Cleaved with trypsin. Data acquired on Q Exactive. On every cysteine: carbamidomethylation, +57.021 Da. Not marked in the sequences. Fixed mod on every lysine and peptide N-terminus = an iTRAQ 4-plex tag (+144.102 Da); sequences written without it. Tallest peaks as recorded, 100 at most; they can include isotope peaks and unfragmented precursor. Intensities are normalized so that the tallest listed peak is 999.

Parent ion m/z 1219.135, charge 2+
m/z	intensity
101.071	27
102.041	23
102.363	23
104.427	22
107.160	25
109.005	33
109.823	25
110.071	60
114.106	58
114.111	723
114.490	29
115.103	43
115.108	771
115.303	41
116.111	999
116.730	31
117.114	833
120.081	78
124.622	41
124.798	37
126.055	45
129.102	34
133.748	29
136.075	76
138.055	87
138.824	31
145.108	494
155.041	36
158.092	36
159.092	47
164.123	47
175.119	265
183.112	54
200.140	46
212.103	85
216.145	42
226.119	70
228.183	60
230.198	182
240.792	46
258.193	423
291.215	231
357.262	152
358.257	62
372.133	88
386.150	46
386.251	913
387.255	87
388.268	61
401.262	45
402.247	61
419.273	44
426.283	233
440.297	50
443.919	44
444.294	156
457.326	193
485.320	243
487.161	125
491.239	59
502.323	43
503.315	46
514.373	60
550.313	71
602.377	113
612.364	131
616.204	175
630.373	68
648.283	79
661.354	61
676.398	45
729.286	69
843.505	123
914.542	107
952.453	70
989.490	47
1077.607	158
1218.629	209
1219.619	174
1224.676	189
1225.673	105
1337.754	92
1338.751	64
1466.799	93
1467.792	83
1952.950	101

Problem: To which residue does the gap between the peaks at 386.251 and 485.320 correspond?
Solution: The spacing of 99.069 matches valine (V), whose residue mass is 99.068.

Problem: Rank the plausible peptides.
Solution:
1. IQVPNCDEIFYAGTGNLLLR [99%]

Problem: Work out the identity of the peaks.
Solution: 175.119 -> y1 | 514.373 -> y4 | 843.505 -> y8 | 914.542 -> y9 | 1077.607 -> y10 | 1224.676 -> y11 | 1337.754 -> y12 | 1466.799 -> y13 | 1952.950 -> y17 | 258.193 -> b1 | 386.251 -> b2 | 485.320 -> b3 | 158.092 -> y1-NH3 | 230.198 -> a1 | 358.257 -> a2 | 457.326 -> a3 | 212.103 -> int. PN | 372.133 -> int. PNC | 487.161 -> int. PNCD | 616.204 -> int. PNCDE | 729.286 -> int. PNCDEI | 101.071 -> imm(Q) | 120.081 -> imm(F) | 136.075 -> imm(Y) | 145.108 -> whole tag | 114.106 -> tag reporter | 114.111 -> tag reporter | 115.103 -> tag reporter | 115.108 -> tag reporter | 116.111 -> tag reporter | 117.114 -> tag reporter | 387.255 -> b2 isotope | 1225.673 -> y11 isotope | 1338.751 -> y12 isotope | 1467.792 -> y13 isotope

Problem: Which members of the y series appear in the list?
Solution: y1, y4, y8, y9, y10, y11, y12, y13 and y17.